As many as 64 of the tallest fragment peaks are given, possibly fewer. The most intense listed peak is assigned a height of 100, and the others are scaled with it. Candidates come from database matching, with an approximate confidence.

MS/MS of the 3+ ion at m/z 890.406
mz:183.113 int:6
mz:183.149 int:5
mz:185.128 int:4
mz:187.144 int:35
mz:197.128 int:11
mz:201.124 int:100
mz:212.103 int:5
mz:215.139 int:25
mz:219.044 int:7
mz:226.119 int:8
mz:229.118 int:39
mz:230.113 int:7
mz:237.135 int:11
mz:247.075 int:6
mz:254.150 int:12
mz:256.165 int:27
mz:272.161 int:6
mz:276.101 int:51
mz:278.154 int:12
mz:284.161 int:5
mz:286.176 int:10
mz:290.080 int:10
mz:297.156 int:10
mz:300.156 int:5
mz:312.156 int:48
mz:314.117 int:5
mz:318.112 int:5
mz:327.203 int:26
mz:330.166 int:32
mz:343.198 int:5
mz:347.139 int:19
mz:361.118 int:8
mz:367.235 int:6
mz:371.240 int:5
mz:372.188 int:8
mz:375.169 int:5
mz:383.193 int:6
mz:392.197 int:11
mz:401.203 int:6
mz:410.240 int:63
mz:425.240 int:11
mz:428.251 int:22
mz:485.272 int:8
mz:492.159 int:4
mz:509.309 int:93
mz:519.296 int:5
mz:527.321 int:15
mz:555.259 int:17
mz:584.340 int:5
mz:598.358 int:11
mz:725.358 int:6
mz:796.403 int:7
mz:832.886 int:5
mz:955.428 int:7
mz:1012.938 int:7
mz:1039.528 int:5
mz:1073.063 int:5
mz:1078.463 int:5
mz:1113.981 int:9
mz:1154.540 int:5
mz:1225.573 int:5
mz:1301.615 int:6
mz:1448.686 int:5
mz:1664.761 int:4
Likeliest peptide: DITLAMDCAASEFFDKDAGIYNMK
Confidence: 0.99
Runners-up: nothing close
PTMs: none | Calculated monoisotopic mass: 2668.1859 Da | Bond coverage: 14 of 23 | Protein: Enolase (eno, A0A191W6B1) | Position in protein: 240-263 | Species: Vibrio anguillarum | Neutral mass: 2668.196 Da | Order taken from the database: D1-I2, C8-A10, S11-E12, F14-D15, K16-D17, A18-I20, M23-K24
Peak labels:
201.124: a2
312.156: b3-H2O
229.118: b2
330.166: b3
555.259: y4
278.154: y2
425.240: b4-H2O
392.197: y3
286.176: internal TLA
290.080: internal DCA
1113.981: y20^2
372.188: internal KDAG
361.118: internal DCAA
955.428: y17^2
796.403: y7
1012.938: y18^2
230.113: internal AAS
1301.615: y11
1078.463: y19^2
375.169: y3-NH3
832.886: y14^2
318.112: internal AMD
212.103: internal AAS-H2O
1039.528: y9
1448.686: y12
1664.761: y14

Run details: Species sampled: Vibrio anguillarum. Digested with trypsin. Run on Q Exactive, fragmented with HCD.